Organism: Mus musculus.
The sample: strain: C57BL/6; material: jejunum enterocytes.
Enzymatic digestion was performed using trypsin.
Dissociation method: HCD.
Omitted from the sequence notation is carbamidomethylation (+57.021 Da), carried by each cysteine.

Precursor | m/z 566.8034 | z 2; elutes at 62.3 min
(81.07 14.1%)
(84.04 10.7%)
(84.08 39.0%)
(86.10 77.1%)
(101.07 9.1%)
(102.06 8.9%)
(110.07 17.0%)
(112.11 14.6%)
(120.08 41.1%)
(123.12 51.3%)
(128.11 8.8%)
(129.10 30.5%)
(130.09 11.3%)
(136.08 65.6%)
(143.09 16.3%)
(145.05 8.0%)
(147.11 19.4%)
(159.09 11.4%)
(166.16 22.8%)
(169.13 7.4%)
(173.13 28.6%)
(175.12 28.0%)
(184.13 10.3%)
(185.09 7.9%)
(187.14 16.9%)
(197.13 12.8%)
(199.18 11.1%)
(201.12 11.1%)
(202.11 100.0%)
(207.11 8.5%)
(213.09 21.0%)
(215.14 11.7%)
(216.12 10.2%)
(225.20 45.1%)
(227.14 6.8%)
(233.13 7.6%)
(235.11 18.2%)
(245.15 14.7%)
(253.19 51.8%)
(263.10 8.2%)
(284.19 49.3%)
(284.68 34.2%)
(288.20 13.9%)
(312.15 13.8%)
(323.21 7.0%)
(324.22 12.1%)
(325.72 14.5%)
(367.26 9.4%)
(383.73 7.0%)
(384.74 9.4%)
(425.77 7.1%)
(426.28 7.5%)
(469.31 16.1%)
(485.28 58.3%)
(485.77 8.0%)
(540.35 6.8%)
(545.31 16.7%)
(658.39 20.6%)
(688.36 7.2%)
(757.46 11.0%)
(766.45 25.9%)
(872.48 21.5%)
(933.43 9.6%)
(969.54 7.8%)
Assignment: YPDVIQELR [near certain]
Modifications: none | Elemental formula: C51H81N13O16 | Calculated monoisotopic mass: 1131.5924 Da | Precursor mass error: -0.2 ppm | Cleavages seen: 7 of 8 | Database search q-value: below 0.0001 | Source protein: Metal transporter CNNM4 (Cnnm4, Q69ZF7) | Residues: 578-586
Fragment annotation: 84.04: imm E-H2O; 86.10: imm L/I; 101.07: imm Q; 102.06: imm E; 136.08: imm Y; 175.12: y1; 233.13: a2; 288.20: y2; 312.15: int PDV; 545.31: y4; 658.39: y5; 757.46: y6; 872.48: y7; 969.54: y8